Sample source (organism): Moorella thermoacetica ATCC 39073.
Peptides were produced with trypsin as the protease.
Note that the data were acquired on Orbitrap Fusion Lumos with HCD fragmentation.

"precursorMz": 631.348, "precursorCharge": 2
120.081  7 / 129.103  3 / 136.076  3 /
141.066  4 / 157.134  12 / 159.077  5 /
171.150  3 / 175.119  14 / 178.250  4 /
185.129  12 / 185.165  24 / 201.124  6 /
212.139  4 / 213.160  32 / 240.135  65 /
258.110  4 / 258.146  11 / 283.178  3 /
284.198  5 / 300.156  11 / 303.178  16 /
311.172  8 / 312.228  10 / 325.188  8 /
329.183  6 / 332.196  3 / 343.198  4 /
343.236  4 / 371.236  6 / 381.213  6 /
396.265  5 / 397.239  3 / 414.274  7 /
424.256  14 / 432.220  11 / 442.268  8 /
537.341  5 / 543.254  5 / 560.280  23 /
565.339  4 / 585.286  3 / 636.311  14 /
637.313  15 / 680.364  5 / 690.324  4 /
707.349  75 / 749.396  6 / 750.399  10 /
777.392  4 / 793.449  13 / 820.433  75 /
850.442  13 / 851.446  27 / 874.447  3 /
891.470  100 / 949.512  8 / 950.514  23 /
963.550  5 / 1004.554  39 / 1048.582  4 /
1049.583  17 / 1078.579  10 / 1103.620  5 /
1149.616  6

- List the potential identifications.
  GTVLALFQEGAR
Assignment confidence: 99%

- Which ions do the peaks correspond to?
  y8 = 891.470; y6 = 707.349; y7 = 820.433; b3-H2O = 240.135; y9 = 1004.554; VL internal = 213.160; VL-CO internal = 185.165; y5 = 560.280; y3 = 303.178; y1 = 175.119; b5-H2O = 424.256; y4 = 432.220; b3 = 258.146; b5 = 442.268; imm. F = 120.081; a5 = 414.274; TV internal = 201.124; VLA internal = 284.198; y10 = 1103.620; b2 = 159.077; y5-NH3 = 543.254; b6-H2O = 537.341; QE internal = 258.110; y6-NH3 = 690.324; b2-H2O = 141.066; y8-NH3 = 874.447; ALF internal = 332.196
Probably mixed in: IADAVLDAIYAK (2+), giving b2 = 185.129; b3 = 300.156; y3 = 381.213; y5 = 565.339; y6 = 680.364; y7 = 793.449; y9 = 963.550; y10 = 1078.579; y11 = 1149.616